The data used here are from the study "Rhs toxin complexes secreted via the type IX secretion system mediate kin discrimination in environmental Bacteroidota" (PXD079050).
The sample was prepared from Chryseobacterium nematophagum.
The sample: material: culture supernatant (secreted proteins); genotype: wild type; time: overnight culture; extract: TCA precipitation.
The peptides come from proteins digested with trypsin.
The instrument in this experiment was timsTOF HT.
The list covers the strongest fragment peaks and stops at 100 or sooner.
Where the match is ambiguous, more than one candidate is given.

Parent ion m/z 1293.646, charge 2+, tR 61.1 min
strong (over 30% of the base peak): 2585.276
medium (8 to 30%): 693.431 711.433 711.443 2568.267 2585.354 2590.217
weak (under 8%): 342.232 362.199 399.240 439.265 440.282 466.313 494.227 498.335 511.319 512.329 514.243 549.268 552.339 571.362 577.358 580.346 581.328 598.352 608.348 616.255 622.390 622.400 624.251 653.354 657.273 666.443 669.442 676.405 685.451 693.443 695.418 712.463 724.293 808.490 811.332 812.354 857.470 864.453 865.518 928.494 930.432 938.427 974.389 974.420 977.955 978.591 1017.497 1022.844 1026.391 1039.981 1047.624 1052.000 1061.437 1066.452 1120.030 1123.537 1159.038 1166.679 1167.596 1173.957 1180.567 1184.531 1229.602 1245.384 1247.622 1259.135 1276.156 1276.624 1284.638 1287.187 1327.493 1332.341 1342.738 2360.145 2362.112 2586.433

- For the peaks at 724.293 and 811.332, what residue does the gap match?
  Spacing 87.039 -> serine (S), residue mass 87.032.

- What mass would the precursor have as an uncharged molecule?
  That works out to 2585.277 Da: (m/z − 1.00728) × 2.

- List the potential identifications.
  IINVASIPGLSFQ[+0.9840]LASYSSNNSM[+15.9949]R, 95%

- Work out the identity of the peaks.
  b4 440.282; b5 511.319; b6-H2O 580.346; b6-NH3 581.328; b6 598.352; b7-H2O 693.431; b7 711.443; y6 724.293; b8 808.490; y7 811.332; b9 865.518; y17++ 938.427; y8 974.389; b10 978.591; b11-H2O 1047.624; y9 1061.437; y21++ 1123.537; y22++ 1180.567; prec-H2O++ 1284.638; y22 2360.145